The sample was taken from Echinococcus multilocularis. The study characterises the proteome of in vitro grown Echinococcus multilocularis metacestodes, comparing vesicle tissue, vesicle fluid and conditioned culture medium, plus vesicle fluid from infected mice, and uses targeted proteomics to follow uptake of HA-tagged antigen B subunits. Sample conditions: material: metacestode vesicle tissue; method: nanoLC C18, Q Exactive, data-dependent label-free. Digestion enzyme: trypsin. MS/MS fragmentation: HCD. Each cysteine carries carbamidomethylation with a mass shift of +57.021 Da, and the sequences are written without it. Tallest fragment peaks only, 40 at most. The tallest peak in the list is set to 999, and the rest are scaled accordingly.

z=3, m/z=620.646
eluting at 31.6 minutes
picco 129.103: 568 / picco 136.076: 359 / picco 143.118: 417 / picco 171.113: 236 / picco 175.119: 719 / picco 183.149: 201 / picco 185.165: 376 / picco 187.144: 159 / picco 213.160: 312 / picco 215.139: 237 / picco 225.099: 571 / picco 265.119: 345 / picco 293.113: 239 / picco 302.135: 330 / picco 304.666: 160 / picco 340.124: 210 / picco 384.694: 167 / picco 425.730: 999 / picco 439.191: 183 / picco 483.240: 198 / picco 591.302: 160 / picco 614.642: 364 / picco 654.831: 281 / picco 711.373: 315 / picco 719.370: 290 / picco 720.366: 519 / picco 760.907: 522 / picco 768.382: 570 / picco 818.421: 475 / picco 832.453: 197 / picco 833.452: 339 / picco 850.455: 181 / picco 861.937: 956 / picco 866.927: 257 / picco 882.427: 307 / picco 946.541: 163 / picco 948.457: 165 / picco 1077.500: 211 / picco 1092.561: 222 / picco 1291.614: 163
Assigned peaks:
ion	m/z
y1 +R	175.119
y4 2+ +NYR	304.666
y6 +LE	850.455
y6 2+	425.730
y7 2+ +D	483.240
y10 2+ +TIE	654.831
y11 2+ +I	711.373
y12 2+ +V	760.907
y13 2+ +D	818.421
y14 2+ +S	861.937
b2 +HS	225.099
b3 +D	340.124
b4 +V	439.191
y4-NH3	591.302
y7-NH3	948.457
y8-NH3	1077.500
parent-H2O 3+	614.642
int. VI-CO	185.165
int. IT-CO	187.144
int. VI	213.160
int. IT	215.139
int. SDV	302.135
imm(Y)	136.076
Interpretation: HSDVITIEDLENYRR
Confidence: 99%
Also possible: n/a
Modified residues: none
Calculated mass: 1858.9173 Da
Explained intensity: 62%
Protein: Tegumental antigen (EmuJ_001193900, A0A068XYS2)
Residues: 16-30
Taxon: Echinococcus multilocularis